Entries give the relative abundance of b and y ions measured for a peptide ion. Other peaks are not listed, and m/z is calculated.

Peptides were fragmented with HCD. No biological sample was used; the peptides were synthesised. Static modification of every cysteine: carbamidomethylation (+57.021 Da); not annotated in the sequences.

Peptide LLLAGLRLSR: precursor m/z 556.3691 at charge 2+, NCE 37
998.647 -- 3 "y9"
937.619 -- 12 "b9"
885.563 -- 20 "y8"
772.479 -- 18 "y7"
737.503 -- 7 "b7"
701.442 -- 11 "y6"
644.420 -- 2 "y5"
531.336 -- 3 "y4"
499.827 -- 37 "y9²⁺"
469.313 -- 2 "b9²⁺"
468.318 -- 2 "b5"
443.285 -- 38 "y8²⁺"
411.297 -- 3 "b4"
386.743 -- 10 "y7²⁺"
375.235 -- 11 "y3"
351.224 -- 6 "y6²⁺"
340.259 -- 16 "b3"
322.714 -- 2 "y5²⁺"
262.151 -- 5 "y2"
227.175 -- 100 "b2"
175.119 -- 44 "y1"

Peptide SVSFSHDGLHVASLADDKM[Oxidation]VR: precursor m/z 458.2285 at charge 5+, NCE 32
1121.562 -- 13 "y10"
1050.525 -- 14 "y9"
963.493 -- 7 "y8"
930.432 -- 4 "b9"
850.409 -- 35 "y7"
821.914 -- 16 "y15²⁺"
779.372 -- 31 "y6"
764.401 -- 5 "y14²⁺"
719.360 -- 17 "b14²⁺"
679.348 -- 8 "y12²⁺"
664.345 -- 24 "y5"
622.976 -- 41 "y17³⁺"
622.971 -- 41 "b18³⁺"
619.302 -- 11 "b12²⁺"
610.819 -- 25 "y11²⁺"
593.965 -- 16 "y16³⁺"
561.285 -- 63 "y10²⁺"
549.318 -- 20 "y4"
548.279 -- 9 "y15³⁺"
534.249 -- 4 "b10²⁺"
525.766 -- 26 "y9²⁺"
482.250 -- 18 "y8²⁺"
453.235 -- 19 "y12³⁺"
425.708 -- 20 "y7²⁺"
421.223 -- 38 "y3"
390.189 -- 9 "y6²⁺"
332.676 -- 100 "y5²⁺"
275.163 -- 26 "y4²⁺"
274.187 -- 17 "y2"
187.108 -- 46 "b2"
175.119 -- 27 "y1"

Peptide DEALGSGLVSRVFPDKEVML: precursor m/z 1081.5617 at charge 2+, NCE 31
1543.775 -- 2 "b15"
1419.766 -- 2 "y12"
1331.695 -- 40 "b13"
1320.698 -- 6 "y11"
1233.666 -- 2 "y10"
1184.627 -- 13 "b12"
1085.559 -- 7 "b11"
1024.048 -- 8 "y19²⁺"
1016.014 -- 11 "b19²⁺"
978.496 -- 14 "y8"
959.527 -- 10 "y18²⁺"
950.494 -- 52 "b18²⁺"
924.008 -- 6 "y17²⁺"
900.960 -- 78 "b17²⁺"
867.466 -- 6 "y16²⁺"
842.425 -- 4 "b9"
838.956 -- 4 "y15²⁺"
836.439 -- 3 "b16²⁺"
831.428 -- 33 "y7"
795.440 -- 2 "y14²⁺"
743.357 -- 8 "b8"
734.375 -- 3 "y6"
714.878 -- 1 "b14²⁺"
666.351 -- 1 "b13²⁺"
630.273 -- 7 "b7"
619.348 -- 14 "y5"
573.251 -- 4 "b6"
543.283 -- 2 "b11²⁺"
491.253 -- 1 "y4"
486.219 -- 8 "b5"
429.198 -- 12 "b4"
362.211 -- 2 "y3"
316.114 -- 100 "b3"
263.142 -- 11 "y2"
245.077 -- 52 "b2"

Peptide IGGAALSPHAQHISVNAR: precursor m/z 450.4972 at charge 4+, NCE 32
1229.650 -- 2 "y11"
1132.597 -- 5 "y10"
1003.532 -- 1 "b11"
995.538 -- 26 "y9"
924.501 -- 21 "y8"
796.442 -- 23 "y7"
786.424 -- 3 "y15²⁺"
777.413 -- 1 "b16²⁺"
750.905 -- 25 "y14²⁺"
715.387 -- 34 "y13²⁺"
658.845 -- 54 "y12²⁺"
615.329 -- 100 "y11²⁺"
570.799 -- 1 "b12²⁺"
566.802 -- 70 "y10²⁺"
562.633 -- 1 "y17³⁺"
546.299 -- 60 "y5"
543.625 -- 1 "y16³⁺"
524.618 -- 2 "y15³⁺"
500.939 -- 5 "y14³⁺"
498.273 -- 9 "y9²⁺"
477.260 -- 3 "y13³⁺"
462.754 -- 1 "y8²⁺"
459.267 -- 7 "y4"
439.565 -- 5 "y12³⁺"
410.555 -- 10 "y11³⁺"
398.725 -- 6 "y7²⁺"
378.204 -- 5 "y10³⁺"
370.208 -- 5 "b5"
360.199 -- 5 "y3"
330.195 -- 1 "y6²⁺"
299.171 -- 3 "b4"
246.156 -- 2 "y2"
230.137 -- 2 "y4²⁺"
228.134 -- 5 "b3"
175.119 -- 5 "y1"
171.113 -- 12 "b2"

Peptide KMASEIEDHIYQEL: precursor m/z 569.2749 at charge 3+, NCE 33
1317.614 -- 3 "b11"
1154.551 -- 7 "b10"
1041.467 -- 16 "b9"
904.408 -- 16 "b8"
789.381 -- 4 "b7"
787.861 -- 10 "b13²⁺"
723.841 -- 14 "y12²⁺"
723.340 -- 20 "b12²⁺"
659.311 -- 25 "b11²⁺"
577.779 -- 45 "b10²⁺"
547.254 -- 15 "b5"
521.237 -- 99 "b9²⁺"
418.212 -- 3 "b4"
331.180 -- 5 "b3"
261.145 -- 5 "y2"
260.143 -- 4 "b2"
132.102 -- 100 "y1"

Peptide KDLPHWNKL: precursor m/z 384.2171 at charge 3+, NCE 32
891.447 -- 12 "b7"
794.431 -- 55 "y6"
777.404 -- 24 "b6"
697.378 -- 40 "y5"
591.325 -- 30 "b5"
560.319 -- 61 "y4"
511.775 -- 12 "y8²⁺"
454.266 -- 23 "b4"
454.261 -- 23 "y7²⁺"
446.227 -- 13 "b7²⁺"
397.719 -- 100 "y6²⁺"
389.206 -- 70 "b6²⁺"
374.240 -- 31 "y3"
357.213 -- 58 "b3"
349.193 -- 57 "y5²⁺"
260.197 -- 75 "y2"
244.129 -- 23 "b2"
132.102 -- 69 "y1"

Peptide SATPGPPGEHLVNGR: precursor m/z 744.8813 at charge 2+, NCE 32
1229.639 -- 21 "y12"
1132.586 -- 12 "y11"
1075.564 -- 10 "y10"
978.512 -- 22 "y9"
881.459 -- 3 "y8"
695.395 -- 10 "y6"
665.847 -- 11 "y13²⁺"
615.323 -- 100 "y12²⁺"
566.797 -- 24 "y11²⁺"
558.336 -- 3 "y5"
538.286 -- 79 "y10²⁺"
489.759 -- 4 "y9²⁺"
346.183 -- 6 "y3"
260.124 -- 3 "b3"
175.119 -- 7 "y1"
159.076 -- 6 "b2"

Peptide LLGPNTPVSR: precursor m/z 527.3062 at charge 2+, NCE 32
940.521 -- 6 "y9"
827.437 -- 100 "y8"
770.416 -- 21 "y7"
673.363 -- 25 "y6"
559.320 -- 23 "y5"
470.764 -- 13 "y9²⁺"
458.272 -- 63 "y4"
414.222 -- 47 "y8²⁺"
385.711 -- 59 "y7²⁺"
337.185 -- 3 "y6²⁺"
284.197 -- 12 "b3"
280.164 -- 2 "y5²⁺"
262.151 -- 9 "y2"
227.175 -- 36 "b2"
175.119 -- 26 "y1"

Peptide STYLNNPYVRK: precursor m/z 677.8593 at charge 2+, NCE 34
1166.632 -- 24 "y9"
1003.568 -- 49 "y8"
890.484 -- 100 "y7"
776.441 -- 43 "y6"
693.320 -- 1 "b6"
662.398 -- 83 "y5"
634.343 -- 2 "y10²⁺"
583.819 -- 9 "y9²⁺"
579.277 -- 2 "b5"
565.346 -- 5 "y4"
502.288 -- 6 "y8²⁺"
465.234 -- 5 "b4"
445.746 -- 4 "y7²⁺"
402.282 -- 6 "y3"
388.724 -- 2 "y6²⁺"
352.150 -- 19 "b3"
331.703 -- 2 "y5²⁺"
303.214 -- 14 "y2"
189.087 -- 15 "b2"
147.113 -- 3 "y1"